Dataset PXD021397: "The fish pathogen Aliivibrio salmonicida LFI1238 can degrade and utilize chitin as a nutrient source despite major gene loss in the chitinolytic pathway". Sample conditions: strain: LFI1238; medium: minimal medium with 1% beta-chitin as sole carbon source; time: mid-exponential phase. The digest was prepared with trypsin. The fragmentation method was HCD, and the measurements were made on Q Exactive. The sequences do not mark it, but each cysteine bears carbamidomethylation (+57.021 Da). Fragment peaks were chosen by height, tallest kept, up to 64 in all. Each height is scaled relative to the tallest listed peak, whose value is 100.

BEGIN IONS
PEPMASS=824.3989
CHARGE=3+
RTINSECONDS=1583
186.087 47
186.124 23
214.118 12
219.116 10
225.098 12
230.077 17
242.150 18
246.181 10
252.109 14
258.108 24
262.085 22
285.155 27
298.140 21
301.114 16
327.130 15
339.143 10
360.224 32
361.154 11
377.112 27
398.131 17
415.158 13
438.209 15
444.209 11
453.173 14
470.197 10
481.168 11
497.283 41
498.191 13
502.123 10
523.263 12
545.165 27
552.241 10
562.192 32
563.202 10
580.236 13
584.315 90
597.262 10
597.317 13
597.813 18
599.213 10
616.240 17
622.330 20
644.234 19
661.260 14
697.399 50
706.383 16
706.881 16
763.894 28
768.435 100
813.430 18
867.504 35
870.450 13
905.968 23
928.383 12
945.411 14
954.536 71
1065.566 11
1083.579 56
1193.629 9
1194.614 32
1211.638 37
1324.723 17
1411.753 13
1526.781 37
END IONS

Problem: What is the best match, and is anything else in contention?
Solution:
1. ANDNM[+15.9949]VANVN[+0.9840]SIQESVALSHNVK: 99%

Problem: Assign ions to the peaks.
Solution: {"y7": 768.435, "y5": 584.315, "y9": 954.536, "y10": 1083.579, "y6": 697.399, "b2": 186.087, "y4": 497.283, "y14": 1526.781, "y11": 1211.638, "y8": 867.504, "y11-NH3": 1194.614, "y3": 360.224, "b5": 562.192, "y14 2+": 763.894, "b5-NH3": 545.165, "int. DNM[+15.9949]": 377.112, "int. VAN": 285.155, "int. QE": 258.108, "y17 2+": 905.968, "int. NV-CO": 186.124, "int. NM[+15.9949]": 262.085, "b6-NH3": 644.234, "y15 2+": 813.430, "y11-NH3 2+": 597.813, "int. IQ": 242.150, "b4-NH3": 398.131, "y12": 1324.723, "int. ND": 230.077, "y13 2+ isotope": 706.881, "b3": 301.114, "y13 2+": 706.383, "int. SHNV": 438.209, "b6": 661.260, "int. HN": 252.109, "b9": 945.411, "b4": 415.158, "b5-CH4SO": 498.191, "y11-H2O 2+": 597.317, "y13": 1411.753, "y16 2+": 870.450, "int. NV": 214.118, "b9-NH3": 928.383, "int. SH": 225.098, "y10-H2O": 1065.566, "int. NM[+15.9949]V": 361.154, "int. N[+0.9840]SIQ": 444.209, "b6-CH4SO": 597.262, "int. SHN": 339.143, "y2": 246.181, "y11-H2O": 1193.629}

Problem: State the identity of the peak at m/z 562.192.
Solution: The annotation at m/z 562.192 is b5, which stands for the first 5 residues (ANDNM), charge 1+.

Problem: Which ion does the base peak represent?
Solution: Identity of m/z 768.435: y7 - the last 7 residues (ALSHNVK), charge 1+.

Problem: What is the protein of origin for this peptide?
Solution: Methyl-accepting chemotaxis protein (VSAL_II0170, B6EQF2), residues 442 to 464.